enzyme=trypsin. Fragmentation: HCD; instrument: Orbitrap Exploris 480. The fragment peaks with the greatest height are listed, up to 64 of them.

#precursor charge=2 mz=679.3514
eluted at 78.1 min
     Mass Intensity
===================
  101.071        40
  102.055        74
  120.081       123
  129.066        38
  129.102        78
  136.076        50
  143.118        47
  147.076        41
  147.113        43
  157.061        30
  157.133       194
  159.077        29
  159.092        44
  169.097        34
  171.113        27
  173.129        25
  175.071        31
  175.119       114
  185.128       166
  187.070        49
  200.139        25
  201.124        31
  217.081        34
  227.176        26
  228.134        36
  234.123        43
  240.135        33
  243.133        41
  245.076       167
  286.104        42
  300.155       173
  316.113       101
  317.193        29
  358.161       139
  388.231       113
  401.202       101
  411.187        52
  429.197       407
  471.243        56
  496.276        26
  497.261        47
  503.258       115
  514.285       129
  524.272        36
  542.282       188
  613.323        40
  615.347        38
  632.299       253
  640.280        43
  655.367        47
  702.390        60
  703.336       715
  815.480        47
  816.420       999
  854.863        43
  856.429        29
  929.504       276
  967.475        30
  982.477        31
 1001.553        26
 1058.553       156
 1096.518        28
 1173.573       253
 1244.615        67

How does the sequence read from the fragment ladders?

Precursor m/z = 679.3514, charge = 2+, neutral mass = 1356.688 Da.

y series, read from the C-terminus, beginning at water plus a proton (19.018):
y1 175.119: +156.101 = R
y3 317.193: +142.074 = perhaps A + A
y4 388.231: +71.038 = A
y5 503.258: +115.027 = D
y6 632.299: +129.041 = E
y7 703.336: +71.037 = A
y8 816.420: +113.084 = L/I
y9 929.504: +113.084 = L/I
y10 1058.553: +129.049 = E
y11 1173.573: +115.020 = D
y12 1244.615: +71.042 = A
Interval from the last y ion to the full peptide (MH+): 113.08 = L/I

Start at 1.007 (a proton) and follow the b series from the N-terminus:
b2 185.128: +184.121 = a mass that would fit A + L/I
b3 300.155: +115.027 = D
b4 429.197: +129.042 = E
b5 542.282: +113.085 = L/I
b6 655.367: +113.085 = L/I

The steps fix LADELLAEDA[142.074 Da]R, where a mass stands for residues that they leave open. L is written for L/I.

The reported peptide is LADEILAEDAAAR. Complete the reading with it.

142.074: AA, 142.074 by calculation
Peptide mass: 1356.689 Da (calculated).

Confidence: high
Matched peaks:
102.055  E immonium
157.133  a2
159.077  int(AD-CO)
175.119  y1
185.128  b2
187.070  int(AD)
217.081  int(DE-CO)
227.176  int(IL)
243.133  int(EI)
245.076  int(DE)
300.155  b3
316.113  int(ADE)
317.193  y3
358.161  int(DEI)
388.231  y4
401.202  a4
411.187  b4-H2O
429.197  b4
471.243  int(DEIL)
503.258  y5
514.285  a5
524.272  b5-H2O
542.282  b5
632.299  y6
655.367  b6
703.336  y7
816.420  y8
929.504  y9
1058.553  y10
1173.573  y11
1244.615  y12